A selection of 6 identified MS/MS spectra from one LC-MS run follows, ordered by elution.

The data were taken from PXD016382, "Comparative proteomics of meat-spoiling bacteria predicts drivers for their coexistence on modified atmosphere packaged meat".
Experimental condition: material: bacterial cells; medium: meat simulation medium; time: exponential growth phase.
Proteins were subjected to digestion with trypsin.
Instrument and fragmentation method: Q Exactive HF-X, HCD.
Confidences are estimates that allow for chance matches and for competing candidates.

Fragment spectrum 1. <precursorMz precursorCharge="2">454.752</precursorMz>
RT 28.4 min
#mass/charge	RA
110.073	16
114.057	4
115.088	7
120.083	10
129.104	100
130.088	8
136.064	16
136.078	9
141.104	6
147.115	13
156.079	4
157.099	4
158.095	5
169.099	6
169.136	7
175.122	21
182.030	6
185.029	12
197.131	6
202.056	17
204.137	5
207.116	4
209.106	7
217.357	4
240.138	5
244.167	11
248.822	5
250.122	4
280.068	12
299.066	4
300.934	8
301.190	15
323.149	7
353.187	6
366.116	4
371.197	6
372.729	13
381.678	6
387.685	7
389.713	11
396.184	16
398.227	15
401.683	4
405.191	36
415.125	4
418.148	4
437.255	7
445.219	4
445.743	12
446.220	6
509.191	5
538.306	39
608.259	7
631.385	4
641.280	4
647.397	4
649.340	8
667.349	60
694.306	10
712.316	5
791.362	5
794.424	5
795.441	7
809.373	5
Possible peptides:
#1 [+42.0106]-AKETYVR, 0.99
Elemental formula: C40H65N11O13
Theoretical neutral mass: 907.4763 Da
Neutral mass: 907.489 Da
What each peak is:
| m/z | ion |
|---|---|
| 114.057 | b1 |
| 136.078 | immonium Y |
| 158.095 | y1-NH3 |
| 175.122 | y1 |
| 353.187 | b3-H2O |
| 371.197 | b3 |
| 389.713 | y6-NH3^2 |
| 398.227 | y6^2 |
| 437.255 | y3 |
| 445.743 | precursor-H2O^2 |
| 538.306 | y4 |
| 649.340 | y5-H2O |
| 667.349 | y5 |
| 795.441 | y6 |

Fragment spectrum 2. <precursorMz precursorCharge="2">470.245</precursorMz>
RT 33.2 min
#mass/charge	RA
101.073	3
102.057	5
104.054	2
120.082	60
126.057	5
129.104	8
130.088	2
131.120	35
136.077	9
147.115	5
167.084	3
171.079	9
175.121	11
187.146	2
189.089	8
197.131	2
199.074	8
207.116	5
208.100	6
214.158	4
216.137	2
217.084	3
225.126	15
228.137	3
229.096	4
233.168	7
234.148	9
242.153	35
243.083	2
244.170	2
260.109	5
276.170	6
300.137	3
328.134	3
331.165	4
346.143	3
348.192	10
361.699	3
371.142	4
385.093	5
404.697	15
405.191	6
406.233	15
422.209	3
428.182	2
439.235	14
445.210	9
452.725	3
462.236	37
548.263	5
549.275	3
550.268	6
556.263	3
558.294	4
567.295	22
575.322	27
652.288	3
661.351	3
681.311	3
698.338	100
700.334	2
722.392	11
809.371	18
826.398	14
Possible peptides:
#1 LQMQYTR, 0.99
Elemental formula: C40H66N12O12S
Theoretical neutral mass: 938.4644 Da
Neutral mass: 938.475 Da
What each peak is:
| m/z | ion |
|---|---|
| 101.073 | immonium Q |
| 104.054 | immonium M |
| 136.077 | immonium Y |
| 175.121 | y1 |
| 214.158 | a2 |
| 225.126 | b2-NH3 |
| 242.153 | b2 |
| 260.109 | QM internal |
| 276.170 | y2 |
| 404.697 | y6-H2O^2 |
| 405.191 | y6-NH3^2 |
| 422.209 | y3-NH3 |
| 439.235 | y3 |
| 550.268 | y4-NH3 |
| 567.295 | y4 |
| 681.311 | y5-NH3 |
| 698.338 | y5 |
| 809.371 | y6-NH3 |
| 826.398 | y6 |
Probably co-isolated: ESFLNNSK/2 at m/z 469.74, with y1 147.115, b2 217.084, y2 234.148, y3 348.192, y4 462.236, y5 575.322, y6 722.392

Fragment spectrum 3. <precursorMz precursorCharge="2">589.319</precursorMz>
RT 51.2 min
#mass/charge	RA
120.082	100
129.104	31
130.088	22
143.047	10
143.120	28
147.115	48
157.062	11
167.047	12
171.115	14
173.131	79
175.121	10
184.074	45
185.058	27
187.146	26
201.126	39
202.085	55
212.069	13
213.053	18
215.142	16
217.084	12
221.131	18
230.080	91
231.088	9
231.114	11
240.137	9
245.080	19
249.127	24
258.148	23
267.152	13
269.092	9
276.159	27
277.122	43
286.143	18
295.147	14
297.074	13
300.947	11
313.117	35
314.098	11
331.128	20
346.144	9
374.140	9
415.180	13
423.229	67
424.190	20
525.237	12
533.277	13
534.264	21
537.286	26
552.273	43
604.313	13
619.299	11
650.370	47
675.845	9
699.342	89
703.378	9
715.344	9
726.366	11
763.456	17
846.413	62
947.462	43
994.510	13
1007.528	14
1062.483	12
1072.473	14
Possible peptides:
#1 GLDEILYQAR, 0.90
Elemental formula: C52H84N14O17
Theoretical neutral mass: 1176.6139 Da
Neutral mass: 1176.623 Da
What each peak is:
| m/z | ion |
|---|---|
| 143.120 | a2 |
| 171.115 | b2 |
| 175.121 | y1 |
| 258.148 | a3 |
| 286.143 | b3 |
| 537.286 | y4 |
| 650.370 | y5 |
| 763.456 | y6 |
| 1007.528 | y8 |
Probably co-isolated: NDTFFEFEK/2 at m/z 588.77, with y1 147.115, b2 230.080, y2 276.159, b3 331.128, y3 423.229, y4 552.273, y5 699.342, y6 846.413, y7 947.462

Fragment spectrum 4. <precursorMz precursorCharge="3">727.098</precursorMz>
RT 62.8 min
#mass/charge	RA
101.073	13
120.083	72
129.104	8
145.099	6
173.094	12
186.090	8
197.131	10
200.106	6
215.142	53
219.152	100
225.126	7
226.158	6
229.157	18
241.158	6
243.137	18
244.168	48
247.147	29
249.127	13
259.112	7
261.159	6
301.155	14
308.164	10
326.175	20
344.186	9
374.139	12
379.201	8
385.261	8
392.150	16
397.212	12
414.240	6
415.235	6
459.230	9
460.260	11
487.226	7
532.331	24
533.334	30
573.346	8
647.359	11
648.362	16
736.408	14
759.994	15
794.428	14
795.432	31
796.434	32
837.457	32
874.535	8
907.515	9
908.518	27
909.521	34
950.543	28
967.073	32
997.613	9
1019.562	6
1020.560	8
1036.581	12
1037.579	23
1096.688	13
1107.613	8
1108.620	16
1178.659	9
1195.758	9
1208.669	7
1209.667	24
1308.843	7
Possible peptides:
#1 FVGQDNPILVVANKVDLLPK, 0.90
Elemental formula: C101H167N25O28
Theoretical neutral mass: 2178.2412 Da
Neutral mass: 2178.272 Da
What each peak is:
| m/z | ion |
|---|---|
| 101.073 | immonium Q |
| 120.083 | immonium F |
| 129.104 | y1-H2O |
| 219.152 | a2 |
| 226.158 | y2-H2O |
| 244.168 | y2 |
| 247.147 | b2 |
| 759.994 | y14^2 |
| 874.535 | y16^2 |
| 967.073 | y18^2 |
| 997.613 | y9 |
| 1096.688 | y10 |
| 1195.758 | y11 |
| 1308.843 | y12 |

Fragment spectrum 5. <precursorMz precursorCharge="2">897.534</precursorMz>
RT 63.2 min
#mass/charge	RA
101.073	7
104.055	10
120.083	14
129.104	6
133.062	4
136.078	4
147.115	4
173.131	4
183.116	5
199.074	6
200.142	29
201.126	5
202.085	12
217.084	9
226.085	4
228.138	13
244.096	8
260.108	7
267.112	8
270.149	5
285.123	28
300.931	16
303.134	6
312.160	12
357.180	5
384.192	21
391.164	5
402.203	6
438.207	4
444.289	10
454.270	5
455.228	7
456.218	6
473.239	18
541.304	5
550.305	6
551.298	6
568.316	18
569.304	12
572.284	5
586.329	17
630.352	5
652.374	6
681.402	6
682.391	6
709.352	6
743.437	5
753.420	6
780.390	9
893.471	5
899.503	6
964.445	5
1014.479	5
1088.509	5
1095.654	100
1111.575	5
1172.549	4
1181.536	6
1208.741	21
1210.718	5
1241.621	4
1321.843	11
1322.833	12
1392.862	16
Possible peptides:
#1 NSTVALIPAAILADTPVK, 0.99
Elemental formula: C81H140N20O25
Theoretical neutral mass: 1793.0299 Da
Neutral mass: 1793.053 Da
What each peak is:
| m/z | ion |
|---|---|
| 129.104 | y1-H2O |
| 147.115 | y1 |
| 173.131 | TV-CO internal |
| 183.116 | TV-H2O internal |
| 199.074 | DT-H2O internal |
| 201.126 | TV internal |
| 202.085 | b2 |
| 217.084 | DT internal |
| 285.123 | b3-H2O |
| 303.134 | b3 |
| 384.192 | b4-H2O |
| 402.203 | b4 |
| 444.289 | y4 |
| 455.228 | b5-H2O |
| 456.218 | b5-NH3 |
| 473.239 | b5 |
| 541.304 | y5-H2O |
| 568.316 | b6-H2O |
| 569.304 | b6-NH3 |
| 586.329 | b6 |
| 630.352 | y6 |
| 681.402 | b7-H2O |
| 682.391 | b7-NH3 |
| 743.437 | y7 |
| 1095.654 | y11 |
| 1208.741 | y12 |
| 1392.862 | y14 |

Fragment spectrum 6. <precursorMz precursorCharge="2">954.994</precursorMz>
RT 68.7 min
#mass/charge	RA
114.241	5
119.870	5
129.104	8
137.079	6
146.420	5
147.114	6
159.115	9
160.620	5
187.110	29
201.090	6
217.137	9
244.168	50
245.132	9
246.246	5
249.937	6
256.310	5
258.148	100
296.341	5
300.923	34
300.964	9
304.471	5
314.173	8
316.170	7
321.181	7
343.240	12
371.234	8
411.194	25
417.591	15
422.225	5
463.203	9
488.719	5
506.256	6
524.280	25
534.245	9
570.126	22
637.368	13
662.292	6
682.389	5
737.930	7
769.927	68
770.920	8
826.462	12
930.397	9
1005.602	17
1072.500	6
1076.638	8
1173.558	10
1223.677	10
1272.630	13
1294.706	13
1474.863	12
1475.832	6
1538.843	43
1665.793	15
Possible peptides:
#1 [-17.0265]-QVAELIVTAIHNYDDPK, 0.90
Elemental formula: C86H133N21O28
Theoretical neutral mass: 1907.9629 Da
Neutral mass: 1907.973 Da
What each peak is:
| m/z | ion |
|---|---|
| 129.104 | y1-H2O |
| 147.114 | y1 |
| 244.168 | y2 |
| 314.173 | AEL internal |
| 411.194 | b4 |
| 506.256 | b5-H2O |
| 524.280 | b5 |
| 637.368 | b6 |
| 1072.500 | y9 |
| 1173.558 | y10 |
| 1272.630 | y11 |
| 1665.793 | b15 |